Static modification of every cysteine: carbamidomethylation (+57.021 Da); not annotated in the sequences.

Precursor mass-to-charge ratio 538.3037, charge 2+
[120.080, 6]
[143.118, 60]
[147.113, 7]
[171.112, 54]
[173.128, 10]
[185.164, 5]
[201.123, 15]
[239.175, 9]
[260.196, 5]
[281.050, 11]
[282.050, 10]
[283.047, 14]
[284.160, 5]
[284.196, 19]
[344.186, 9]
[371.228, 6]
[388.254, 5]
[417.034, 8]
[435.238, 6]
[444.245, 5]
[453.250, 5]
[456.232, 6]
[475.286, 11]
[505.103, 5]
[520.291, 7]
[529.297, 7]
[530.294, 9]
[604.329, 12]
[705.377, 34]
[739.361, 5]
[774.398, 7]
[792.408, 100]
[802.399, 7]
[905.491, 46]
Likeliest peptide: GLLSTESGALK, probability 99%
PTMs: none
Molecular formula: C46H82N12O17
Monoisotopic mass: 1074.5921 Da
Backbone bonds with an ion: 8 of 10
Neutral mass: 1074.593 Da
Ion assignments: 143.118 a(2), 147.113 y(1), 171.112 b(2), 173.128 int LS-CO, 201.123 int LS, 260.196 y(2), 284.196 b(3), 344.186 y(7)-H2O++, 371.228 b(4), 388.254 y(4), 444.245 y(9)-H2O++, 453.250 y(9)++, 475.286 y(5), 529.297 p-H2O++, 604.329 y(6), 705.377 y(7), 774.398 y(8)-H2O, 792.408 y(8), 905.491 y(9)

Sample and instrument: The sample: material: biological traces on historical clothing; extract: SDS-PAGE single band, trypsin digest. The sample was digested using trypsin. For these measurements the instrument was Orbitrap Astral.